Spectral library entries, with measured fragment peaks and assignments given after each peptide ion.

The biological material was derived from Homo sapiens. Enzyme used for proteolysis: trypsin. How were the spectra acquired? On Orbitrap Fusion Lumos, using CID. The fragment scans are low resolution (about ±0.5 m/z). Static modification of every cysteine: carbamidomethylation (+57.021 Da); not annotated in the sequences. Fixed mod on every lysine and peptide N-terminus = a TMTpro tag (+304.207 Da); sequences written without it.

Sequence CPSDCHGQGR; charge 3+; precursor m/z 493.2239
{175.2, 2} <y1>
{232.2, 5} <y2>
{233.2, 2}
{248.2, 3}
{277.7, 20} <y5^2>
{278.3, 4}
{281.1, 3}
{282.1, 6}
{294.7, 4}
{298.2, 9}
{300.2, 4}
{302.8, 3}
{305.1, 3}
{322.3, 3}
{325.2, 5}
{340.3, 13}
{340.7, 4}
{348.7, 16}
{349.2, 23}
{349.8, 5}
{357.3, 2}
{357.7, 100} <y6^2>
{358.3, 21}
{358.7, 2}
{360.2, 7} <y3>
{373.7, 4}
{374.3, 3}
{382.3, 2}
{382.7, 4}
{397.8, 3}
{400.2, 2} <y4-NH3>
{407.3, 2}
{415.2, 6} <y7^2>
{415.7, 3}
{417.2, 80} <y4>
{417.7, 2}
{418.2, 13}
{431.8, 9}
{432.3, 2}
{439.8, 11}
{440.7, 3}
{451.4, 3}
{456.9, 9}
{457.4, 6}
{461.3, 5}
{461.9, 3}
{463.1, 15} <b5^2>
{464.2, 5}
{465.3, 46} <b1>
{466.2, 7} <b1 isotope>
{470.8, 11}
{471.7, 3}
{475.2, 9}
{476.0, 3}
{481.6, 14}
{483.4, 2}
{484.4, 24}
{485.8, 7}
{487.2, 48} <precursor-H2O^3>
{487.7, 56}
{507.4, 21} <y9^2>
{508.3, 4}
{517.3, 18}
{517.9, 4}
{522.3, 3}
{531.4, 25} <b6^2>
{554.3, 31} <y5>
{555.4, 8} <y5 isotope>
{559.8, 9} <b7^2>
{560.3, 3}
{568.2, 3}
{589.3, 3}
{590.3, 3}
{623.9, 10} <b8^2>
{624.3, 7}
{649.4, 8} <b3>
{650.4, 5} <b3 isotope>
{652.2, 5}
{652.7, 3}
{658.7, 14}
{659.3, 26}
{659.8, 13}
{661.2, 3}
{661.7, 5}
{662.3, 11}
{662.7, 2}
{714.3, 14} <y6>
{715.3, 5} <y6 isotope>
{738.5, 3}
{746.3, 4}
{763.4, 5}
{764.4, 92} <b4>
{765.3, 24} <b4 isotope>
{829.4, 14} <y7>
{830.4, 6} <y7 isotope>
{833.5, 4}
{924.5, 20} <b5>
{925.4, 7} <b5 isotope>
{1013.5, 12} <y9>
{1014.4, 6} <y9 isotope>
Reliability: 99%

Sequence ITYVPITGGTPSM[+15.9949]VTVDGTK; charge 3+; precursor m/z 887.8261
{451.3, 49} <y1>
{452.1, 6}
{452.5, 6}
{552.4, 13} <y2>
{566.5, 9}
{591.4, 8} <y3-H2O>
{609.5, 34} <y3>
{610.4, 8} <y3 isotope>
{654.4, 16} <b10^2 or a3>
{654.9, 15}
{655.4, 9}
{669.0, 14}
{678.0, 46} <y10^2>
{678.4, 35}
{678.8, 12}
{679.2, 7}
{694.3, 9}
{706.5, 16} <y4-H2O>
{707.5, 7}
{724.5, 70} <y4>
{725.5, 20} <y4 isotope>
{737.6, 6} <b12-H2O^2>
{747.5, 9}
{780.6, 6}
{781.5, 83} <b4>
{782.5, 48} <b4 isotope>
{786.1, 14}
{801.9, 7}
{805.0, 6}
{813.8, 6}
{820.5, 7}
{823.5, 6} <y5>
{826.1, 6}
{827.4, 7}
{835.4, 6}
{836.4, 14}
{852.4, 13}
{855.1, 11}
{860.4, 12}
{861.1, 55}
{866.4, 9}
{867.0, 15}
{869.5, 14} <b14^2>
{870.1, 42}
{870.6, 24}
{871.1, 6}
{872.3, 12}
{876.2, 100}
{876.6, 46}
{877.2, 15}
{906.6, 9}
{907.6, 6}
{911.1, 10} <b15-H2O^2>
{911.6, 7}
{913.6, 6}
{923.5, 6}
{924.6, 34} <y6>
{925.5, 16} <y6 isotope>
{932.6, 18}
{940.9, 7}
{941.6, 26}
{942.1, 7}
{951.7, 10}
{952.5, 11}
{957.6, 7}
{958.5, 7}
{960.6, 25} <b16-H2O^2>
{961.1, 69}
{961.6, 40}
{991.7, 21} <b6>
{992.7, 28}
{1018.2, 13} <b17-H2O^2>
{1018.8, 8}
{1023.6, 10} <y7>
{1041.5, 10}
{1056.1, 7}
{1056.5, 6}
{1084.0, 6}
{1092.7, 13} <b7>
{1093.7, 19}
{1097.1, 7} <b19-H2O^2>
{1097.6, 10}
{1098.2, 7}
{1106.7, 13}
{1107.2, 13}
{1139.6, 6}
{1149.7, 9} <b8>
{1150.8, 7} <b8 isotope>
{1207.8, 8}
{1257.7, 6} <y9>
{1258.7, 6} <y9 isotope>
{1272.7, 7}
{1273.8, 9}
{1307.8, 52} <b10>
{1308.9, 57}
{1309.8, 14}
{1337.8, 12}
{1354.8, 21} <y10>
{1355.9, 19} <y10 isotope>
{1431.7, 8}
Reliability: 99%